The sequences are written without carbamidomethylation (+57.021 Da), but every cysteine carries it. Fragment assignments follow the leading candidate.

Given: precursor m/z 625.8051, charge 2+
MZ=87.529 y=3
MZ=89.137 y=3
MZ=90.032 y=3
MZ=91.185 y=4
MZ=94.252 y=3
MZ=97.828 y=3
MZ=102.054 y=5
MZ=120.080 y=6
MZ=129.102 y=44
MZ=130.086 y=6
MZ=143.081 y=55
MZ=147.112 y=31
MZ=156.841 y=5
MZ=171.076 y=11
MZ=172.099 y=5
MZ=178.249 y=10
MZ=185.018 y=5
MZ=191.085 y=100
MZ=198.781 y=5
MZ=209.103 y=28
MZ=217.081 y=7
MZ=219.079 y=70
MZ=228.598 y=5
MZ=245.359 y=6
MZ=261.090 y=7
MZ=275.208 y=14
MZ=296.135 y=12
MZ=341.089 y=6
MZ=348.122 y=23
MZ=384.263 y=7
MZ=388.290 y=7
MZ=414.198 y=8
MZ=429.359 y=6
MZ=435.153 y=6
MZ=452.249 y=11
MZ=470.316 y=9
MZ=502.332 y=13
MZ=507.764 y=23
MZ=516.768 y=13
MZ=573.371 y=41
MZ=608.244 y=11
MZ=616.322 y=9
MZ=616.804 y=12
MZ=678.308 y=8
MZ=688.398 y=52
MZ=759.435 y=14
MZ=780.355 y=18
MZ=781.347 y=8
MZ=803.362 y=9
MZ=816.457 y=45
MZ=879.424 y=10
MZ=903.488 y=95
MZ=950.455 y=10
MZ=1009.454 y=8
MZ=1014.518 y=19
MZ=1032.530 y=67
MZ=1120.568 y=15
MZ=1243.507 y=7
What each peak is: imm(E) = 102.054, y1-H2O = 129.102, y1-NH3 = 130.086, y1 = 147.112, a2 = 191.085, int. ES = 217.081, b2 = 219.079, int. ME = 261.090, y2 = 275.208, b3 = 348.122, y3 = 388.290, int. N[+0.9840]ANL = 414.198, b4 = 435.153, y9(2+) = 452.249, y4 = 502.332, y10-H2O(2+) = 507.764, y10(2+) = 516.768, y5 = 573.371, prec-H2O(2+) = 616.804, y6 = 688.398, y7 = 759.435, y8 = 816.457, y9 = 903.488, y10-H2O = 1014.518, y10 = 1032.530
First choice: SMESGAN[+0.9840]ANLKK
Certainty: secure
Modified residues: deamidation on N7
Molecular formula: C50H87N15O20S
Calculated mass: 1249.5973 Da
Matched intensity: 70%
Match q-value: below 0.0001
Protein: MotA/TolQ/ExbB proton channel family protein (CLI71_07610, A0A0H5B5E1)
Position in protein: 144-155
Order not shown by the fragments: S1-M2

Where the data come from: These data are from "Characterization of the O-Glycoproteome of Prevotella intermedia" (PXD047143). Taxonomy: Prevotella intermedia ATCC 25611 = DSM 20706. Recorded for this sample: strain: ATCC 25611. The protein sample was treated with trypsin for digestion. Instrument used: Orbitrap Fusion Lumos.